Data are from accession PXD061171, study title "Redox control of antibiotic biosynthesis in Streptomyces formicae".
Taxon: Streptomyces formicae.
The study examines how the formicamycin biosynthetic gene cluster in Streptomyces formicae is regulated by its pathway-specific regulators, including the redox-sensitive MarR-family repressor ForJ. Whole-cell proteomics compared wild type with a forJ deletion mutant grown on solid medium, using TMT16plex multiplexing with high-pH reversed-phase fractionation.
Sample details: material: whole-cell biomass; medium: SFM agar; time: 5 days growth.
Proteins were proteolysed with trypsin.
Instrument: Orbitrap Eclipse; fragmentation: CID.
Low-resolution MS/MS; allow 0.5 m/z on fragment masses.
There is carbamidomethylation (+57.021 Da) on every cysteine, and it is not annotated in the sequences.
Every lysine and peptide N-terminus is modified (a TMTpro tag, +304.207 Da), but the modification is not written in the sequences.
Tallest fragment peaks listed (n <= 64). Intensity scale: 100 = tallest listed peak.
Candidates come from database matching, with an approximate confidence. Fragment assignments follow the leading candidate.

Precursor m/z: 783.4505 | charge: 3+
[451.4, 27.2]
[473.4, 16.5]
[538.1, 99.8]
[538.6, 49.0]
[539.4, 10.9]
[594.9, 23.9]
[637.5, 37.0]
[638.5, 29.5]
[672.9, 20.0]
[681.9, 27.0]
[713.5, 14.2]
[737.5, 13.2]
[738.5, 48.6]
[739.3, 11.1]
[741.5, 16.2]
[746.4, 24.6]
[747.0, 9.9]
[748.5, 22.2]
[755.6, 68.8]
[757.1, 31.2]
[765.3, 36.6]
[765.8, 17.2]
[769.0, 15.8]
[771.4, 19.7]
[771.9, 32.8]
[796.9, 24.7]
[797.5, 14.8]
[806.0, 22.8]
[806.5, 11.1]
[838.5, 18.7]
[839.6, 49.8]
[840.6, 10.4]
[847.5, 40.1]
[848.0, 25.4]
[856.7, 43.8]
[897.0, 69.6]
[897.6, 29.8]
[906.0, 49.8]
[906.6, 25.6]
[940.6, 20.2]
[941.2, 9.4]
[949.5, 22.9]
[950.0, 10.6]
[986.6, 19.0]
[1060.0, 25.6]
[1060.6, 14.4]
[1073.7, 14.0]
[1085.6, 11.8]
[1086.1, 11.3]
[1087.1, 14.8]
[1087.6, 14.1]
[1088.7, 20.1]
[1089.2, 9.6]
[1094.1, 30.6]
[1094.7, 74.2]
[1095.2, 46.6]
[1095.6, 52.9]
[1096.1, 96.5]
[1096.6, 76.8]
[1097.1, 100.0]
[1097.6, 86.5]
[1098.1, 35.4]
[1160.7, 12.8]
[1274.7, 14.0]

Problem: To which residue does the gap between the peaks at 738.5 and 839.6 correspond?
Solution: Peak-to-peak difference 101.1; matches threonine (T), residue mass 101.0.

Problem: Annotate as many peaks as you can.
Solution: 451.4 -> y1 | 637.5 -> y3 | 738.5 -> y4 | 839.6 -> y5 | 986.6 -> y6 | 1073.7 -> y7 | 1160.7 -> y8 | 1274.7 -> y9 | 737.5 -> b1 | 473.4 -> b3++ | 594.9 -> b5++ | 681.9 -> b7++ | 755.6 -> b8++ | 806.0 -> b9++ | 856.7 -> b10++ | 906.0 -> b11++ | 949.5 -> b12++ | 672.9 -> b7-H2O++ | 746.4 -> b8-H2O++ | 897.0 -> b11-H2O++ | 940.6 -> b12-H2O++ | 739.3 -> y4 M+1 | 840.6 -> y5 M+1

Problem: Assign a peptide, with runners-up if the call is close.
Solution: KAHENSSFTTVSK
Estimated confidence: 99%